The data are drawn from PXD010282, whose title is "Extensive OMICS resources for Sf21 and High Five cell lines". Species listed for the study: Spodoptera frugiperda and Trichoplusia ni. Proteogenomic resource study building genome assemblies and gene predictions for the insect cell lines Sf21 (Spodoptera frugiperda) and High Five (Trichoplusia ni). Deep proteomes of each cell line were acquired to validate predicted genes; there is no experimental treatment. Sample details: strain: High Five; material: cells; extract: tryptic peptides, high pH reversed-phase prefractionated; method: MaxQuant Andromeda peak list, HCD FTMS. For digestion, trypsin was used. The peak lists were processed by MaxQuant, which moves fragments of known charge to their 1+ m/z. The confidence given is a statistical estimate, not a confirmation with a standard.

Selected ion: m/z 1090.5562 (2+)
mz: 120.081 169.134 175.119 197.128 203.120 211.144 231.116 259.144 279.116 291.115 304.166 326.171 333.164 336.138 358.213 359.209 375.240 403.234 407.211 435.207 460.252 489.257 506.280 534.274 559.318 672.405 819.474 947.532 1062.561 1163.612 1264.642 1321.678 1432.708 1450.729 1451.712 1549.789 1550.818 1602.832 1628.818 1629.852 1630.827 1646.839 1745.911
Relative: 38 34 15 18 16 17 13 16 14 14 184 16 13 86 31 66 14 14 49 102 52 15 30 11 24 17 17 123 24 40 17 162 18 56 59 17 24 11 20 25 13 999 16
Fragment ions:
immonium F	120.08
VP-CO internal	169.13
y1	175.12
VP internal	197.13
MV-CO internal	203.12
MV internal	231.12
FM internal	279.12
b3	304.17
PVE internal	326.17
GFM internal	336.14
y3	403.23
a4	407.21
b4	435.21
y4	460.25
a5	506.28
b5	534.27
y5	559.32
y6	672.41
y7	819.47
y8	947.53
y9	1062.56
y10	1163.61
y12	1321.68
y13-H2O	1432.71
y13	1450.73
y14	1549.79
y15-H2O	1628.82
y15	1646.84
y16	1745.91
Suggested sequence: VGFMVPVEGTTDQFLVGVER (prob. 99%)
Mods: none; Precursor mass error: -0.2 ppm; Bond coverage: 15 of 19; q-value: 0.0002; From protein: Regucalcin (LOC113500261, A0A7E5W7X7); Location: 78-97; Organism: Trichoplusia ni; Order taken from the database: V1-F3, G9-T10, V18-E19